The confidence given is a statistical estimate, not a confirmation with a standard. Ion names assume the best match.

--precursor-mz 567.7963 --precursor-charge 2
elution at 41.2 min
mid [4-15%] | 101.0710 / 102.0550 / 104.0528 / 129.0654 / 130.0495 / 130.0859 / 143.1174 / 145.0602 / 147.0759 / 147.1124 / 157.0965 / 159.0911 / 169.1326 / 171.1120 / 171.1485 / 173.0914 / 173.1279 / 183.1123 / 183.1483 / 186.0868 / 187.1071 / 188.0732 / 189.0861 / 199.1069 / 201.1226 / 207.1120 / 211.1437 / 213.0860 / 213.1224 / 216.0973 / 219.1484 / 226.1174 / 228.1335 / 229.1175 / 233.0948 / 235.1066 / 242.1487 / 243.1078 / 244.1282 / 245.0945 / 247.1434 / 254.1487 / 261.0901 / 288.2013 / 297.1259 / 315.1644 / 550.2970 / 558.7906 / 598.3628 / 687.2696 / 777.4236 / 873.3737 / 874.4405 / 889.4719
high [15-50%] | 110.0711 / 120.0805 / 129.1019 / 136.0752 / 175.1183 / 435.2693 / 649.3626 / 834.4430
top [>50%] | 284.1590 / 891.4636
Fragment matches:
175.1183  y1 +R
288.2013  y2 +L
435.2693  y3 +F
550.2970  y4 +D
649.3626  y5 +V
777.4236  y6 +Q
834.4430  y7 +G
891.4636  y8 +G
145.0602  b2 +SG
244.1282  b3 +V
874.4405  y8-NH3
226.1174  b3-H2O
558.7906  precursor-H2O++
243.1078  int(GGQ)
101.0710  imm(Q)
120.0805  imm(F)
Proposed peptides:
1. SGVGGQVDFLR, probability 0.99
Elemental formula: C49H79N15O16; Precursor error: -4.3 ppm; Matched intensity: 41%; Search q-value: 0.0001; Protein match: Uncharacterized protein LOC116288363 (LOC116288363, A0A6P8H3P5); Residues: 382-392; Specificity: one end was not made by the enzyme; Stretches of unproven order: S1-G2

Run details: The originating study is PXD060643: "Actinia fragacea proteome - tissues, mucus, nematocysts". Organism(s): Actinia fragacea. Sample details: extract: SDT buffer protein extract, trypsin digest. The digest was prepared with trypsin. These are HCD spectra acquired on Q Exactive HF.